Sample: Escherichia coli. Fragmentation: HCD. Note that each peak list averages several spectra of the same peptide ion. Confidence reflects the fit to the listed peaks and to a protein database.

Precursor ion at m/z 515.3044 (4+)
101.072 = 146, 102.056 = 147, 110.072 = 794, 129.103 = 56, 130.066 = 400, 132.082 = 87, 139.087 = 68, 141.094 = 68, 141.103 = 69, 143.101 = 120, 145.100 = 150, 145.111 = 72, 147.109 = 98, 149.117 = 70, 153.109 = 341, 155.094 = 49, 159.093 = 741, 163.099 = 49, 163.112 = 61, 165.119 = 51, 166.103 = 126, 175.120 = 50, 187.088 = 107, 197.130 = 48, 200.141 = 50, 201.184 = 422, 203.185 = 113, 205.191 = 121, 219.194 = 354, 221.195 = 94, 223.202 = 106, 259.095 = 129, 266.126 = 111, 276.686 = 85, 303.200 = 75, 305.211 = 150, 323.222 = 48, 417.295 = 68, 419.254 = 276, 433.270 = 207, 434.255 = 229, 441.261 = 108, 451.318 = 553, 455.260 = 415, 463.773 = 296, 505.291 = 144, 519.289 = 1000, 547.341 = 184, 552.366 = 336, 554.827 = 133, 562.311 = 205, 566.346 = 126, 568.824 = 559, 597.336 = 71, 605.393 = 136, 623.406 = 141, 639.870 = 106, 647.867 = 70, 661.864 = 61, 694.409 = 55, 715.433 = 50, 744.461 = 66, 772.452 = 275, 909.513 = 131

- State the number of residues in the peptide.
  Number of residues: 12.

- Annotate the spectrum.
  451.32 -> y1 +K[+304.2054] | 552.37 -> y2 +T | 276.69 -> y2++ | 623.41 -> y3 +A | 433.27 -> b1 +[+304.2054]-Q | 562.31 -> b2 +E | 772.45 -> b4 +PL | 909.51 -> b5 +H | 455.26 -> b5++ | 519.29 -> b6++ +Q | 568.82 -> b7++ +V | 661.86 -> b8++ +W | 605.39 -> y3-H2O | 303.20 -> y3-H2O++ | 566.35 -> y7-H2O++ | 744.46 -> a4 | 266.13 -> HQ internal | 101.07 -> immonium Q | 102.06 -> immonium E | 110.07 -> immonium H | 159.09 -> immonium W | 305.21 -> tag ion

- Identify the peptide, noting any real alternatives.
  [+304.2054]-QEPLHQVWLATK[+304.2054] (high)